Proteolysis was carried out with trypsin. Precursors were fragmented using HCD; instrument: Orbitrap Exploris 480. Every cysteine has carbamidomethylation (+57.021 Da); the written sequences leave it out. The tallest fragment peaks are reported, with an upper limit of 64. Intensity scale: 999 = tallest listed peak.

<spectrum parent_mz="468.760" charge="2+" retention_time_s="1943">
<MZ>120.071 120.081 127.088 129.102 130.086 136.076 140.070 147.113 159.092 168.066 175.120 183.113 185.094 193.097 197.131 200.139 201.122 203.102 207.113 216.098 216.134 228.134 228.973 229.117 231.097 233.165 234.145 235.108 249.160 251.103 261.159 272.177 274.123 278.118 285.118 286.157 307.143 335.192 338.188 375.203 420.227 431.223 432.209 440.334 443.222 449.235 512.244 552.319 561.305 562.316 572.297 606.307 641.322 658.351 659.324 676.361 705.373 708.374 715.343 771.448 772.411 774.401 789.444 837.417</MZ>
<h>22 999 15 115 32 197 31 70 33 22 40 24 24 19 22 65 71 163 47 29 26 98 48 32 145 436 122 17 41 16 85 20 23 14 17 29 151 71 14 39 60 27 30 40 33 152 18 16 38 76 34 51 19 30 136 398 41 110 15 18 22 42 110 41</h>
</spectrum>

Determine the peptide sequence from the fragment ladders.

The precursor is at m/z 468.760, its charge is 2+, and its neutral mass is 935.505 Da.

y series, read from the C-terminus, starting from water plus a proton (19.018):
y1 147.113: +128.095 = K
y2 234.145: +87.032 = S
y3 335.192: +101.047 = T
y4 449.235: +114.043 = N
y5 562.316: +113.081 = L/I
y6 676.361: +114.045 = N
y7 789.444: +113.083 = L/I
End of the y ladder to MH+: 147.07 = F

b series read N-terminus first; origin at a proton (1.007):
b2 261.159: +260.152 = perhaps F + L/I (order unknown)
b3 375.203: +114.044 = N

We match the spectrum to FLNINTSK, calculated mass 935.508 Da. These steps cannot tell L from I.

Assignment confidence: 0.99
Peak identities: Imm-F at 120.081, a2 at 233.165, y6 at 676.361, y4 at 449.235, y2 at 234.145, y1-H2O at 129.102, y7 at 789.444, internal-LN at 228.134, b2 at 261.159, y5 at 562.316, y3 at 335.192, y1 at 147.113, internal-LN-CO at 200.139, b3 at 375.203, internal-NINT at 443.222, y1-NH3 at 130.086, y4-NH3 at 432.209, y6-H2O at 658.351, internal-NT at 216.098, y4-H2O at 431.223, y2-H2O at 216.134